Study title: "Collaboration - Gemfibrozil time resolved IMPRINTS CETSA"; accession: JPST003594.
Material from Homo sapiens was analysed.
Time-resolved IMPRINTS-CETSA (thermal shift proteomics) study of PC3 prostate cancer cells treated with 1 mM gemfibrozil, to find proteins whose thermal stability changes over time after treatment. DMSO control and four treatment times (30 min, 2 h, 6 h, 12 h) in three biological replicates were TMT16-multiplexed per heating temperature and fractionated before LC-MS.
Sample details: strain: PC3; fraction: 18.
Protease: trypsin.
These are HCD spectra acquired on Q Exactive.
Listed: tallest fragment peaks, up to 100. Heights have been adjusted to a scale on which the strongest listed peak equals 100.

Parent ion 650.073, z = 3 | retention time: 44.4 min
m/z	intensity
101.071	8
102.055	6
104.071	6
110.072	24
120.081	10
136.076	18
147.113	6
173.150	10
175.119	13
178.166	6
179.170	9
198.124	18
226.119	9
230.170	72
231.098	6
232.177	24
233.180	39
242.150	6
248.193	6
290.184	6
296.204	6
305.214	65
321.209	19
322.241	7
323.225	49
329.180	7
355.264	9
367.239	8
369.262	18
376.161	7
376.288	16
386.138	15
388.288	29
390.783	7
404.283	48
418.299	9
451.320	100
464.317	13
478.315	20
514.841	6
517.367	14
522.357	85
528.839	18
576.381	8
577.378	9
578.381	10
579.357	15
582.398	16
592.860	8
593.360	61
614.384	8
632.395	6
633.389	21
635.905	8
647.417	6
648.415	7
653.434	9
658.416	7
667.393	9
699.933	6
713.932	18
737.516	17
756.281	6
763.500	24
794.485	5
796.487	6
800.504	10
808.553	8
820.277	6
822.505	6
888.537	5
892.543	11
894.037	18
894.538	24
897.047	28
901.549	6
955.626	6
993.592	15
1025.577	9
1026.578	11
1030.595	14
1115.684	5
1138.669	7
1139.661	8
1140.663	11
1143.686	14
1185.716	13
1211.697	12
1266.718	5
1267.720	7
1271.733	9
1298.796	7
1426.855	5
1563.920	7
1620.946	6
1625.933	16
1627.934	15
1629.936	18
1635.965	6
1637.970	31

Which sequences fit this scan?
[TMTpro]-K[TMTpro]AFTELQAK[TMTpro] [99%]

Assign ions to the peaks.
ion	m/z
Imm-Q	101.071
Imm-E	102.055
Imm-F	120.081
intact tag	305.214
b1^2	369.262
y1	451.320
b3^2	478.315
y2	522.357
b4^2	528.839
b5^2	593.360
y3-17	633.389
b7^2	713.932
b1	737.516
y4	763.500
b2	808.553
y5	892.543
b3	955.626
y6	993.592
y7	1140.663
b5	1185.716
y8	1211.697
b6	1298.796
b7	1426.855

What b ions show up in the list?
b1, b2, b3, b4, b5, b6 and b7.

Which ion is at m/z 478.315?
m/z 478.315: b3^2, the first 3 residues (KAF), charge 2+.

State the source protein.
Prefoldin subunit 1 (PFDN1, O60925), residues 11 to 19.

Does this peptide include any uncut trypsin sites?
1 missed: after K1.